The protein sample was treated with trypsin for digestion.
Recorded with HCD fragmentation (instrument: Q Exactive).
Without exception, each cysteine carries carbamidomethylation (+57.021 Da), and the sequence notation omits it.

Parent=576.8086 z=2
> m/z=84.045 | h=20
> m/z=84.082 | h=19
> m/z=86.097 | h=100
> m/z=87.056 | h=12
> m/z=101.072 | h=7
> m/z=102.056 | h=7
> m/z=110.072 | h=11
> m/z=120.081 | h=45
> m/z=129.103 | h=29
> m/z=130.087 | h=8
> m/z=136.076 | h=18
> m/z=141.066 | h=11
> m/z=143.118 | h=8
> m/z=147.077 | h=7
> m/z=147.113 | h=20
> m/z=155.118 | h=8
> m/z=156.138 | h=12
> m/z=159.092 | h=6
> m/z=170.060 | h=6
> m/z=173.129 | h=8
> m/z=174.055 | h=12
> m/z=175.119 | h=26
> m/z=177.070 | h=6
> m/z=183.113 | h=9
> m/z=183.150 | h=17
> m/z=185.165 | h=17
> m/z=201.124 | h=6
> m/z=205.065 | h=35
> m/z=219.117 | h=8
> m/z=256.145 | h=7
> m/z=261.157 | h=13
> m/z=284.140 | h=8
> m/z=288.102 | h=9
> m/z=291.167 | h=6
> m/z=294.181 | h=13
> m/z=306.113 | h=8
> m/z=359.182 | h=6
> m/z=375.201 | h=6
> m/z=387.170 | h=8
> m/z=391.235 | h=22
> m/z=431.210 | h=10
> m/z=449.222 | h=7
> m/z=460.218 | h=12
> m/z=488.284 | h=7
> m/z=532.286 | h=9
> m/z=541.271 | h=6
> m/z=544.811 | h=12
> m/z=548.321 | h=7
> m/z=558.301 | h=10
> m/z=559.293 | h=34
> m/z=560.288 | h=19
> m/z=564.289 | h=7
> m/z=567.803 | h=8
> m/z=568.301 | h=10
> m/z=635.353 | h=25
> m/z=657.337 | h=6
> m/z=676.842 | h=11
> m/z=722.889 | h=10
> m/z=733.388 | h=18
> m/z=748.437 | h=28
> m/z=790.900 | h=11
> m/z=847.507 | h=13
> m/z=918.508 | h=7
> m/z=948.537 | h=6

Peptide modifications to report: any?
Yes. Mods: oxidation on M1.

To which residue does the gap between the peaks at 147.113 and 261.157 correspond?
Spacing 114.044 -> asparagine (N), residue mass 114.043.

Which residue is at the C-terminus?
Residue: lysine (K).

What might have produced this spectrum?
{"M[Oxidation]GTVIFNLNK": 0.99}

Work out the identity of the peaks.
86.097 [immonium L/I]; 120.081 [immonium F]; 205.065 [b2+]; 129.103 [y1-H2O+]; 748.437 [y6+]; 635.353 [y5+]; 147.113 [y1+]; 84.082 [immonium K-NH3]; 847.507 [y7+]; 261.157 [y2+]; 544.811 [precursor-CH4SO++]; 87.056 [immonium N]; 141.066 [b2-CH4SO+]; 568.301 [precursor-NH3++]; 288.102 [b3-H2O+]; 567.803 [precursor-H2O++]; 387.170 [b4-H2O+]; 306.113 [b3+]; 130.087 [y1-NH3+]; 488.284 [y4+]; 375.201 [IFN internal]; 177.070 [a2+]

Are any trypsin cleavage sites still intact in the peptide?
Count: 0.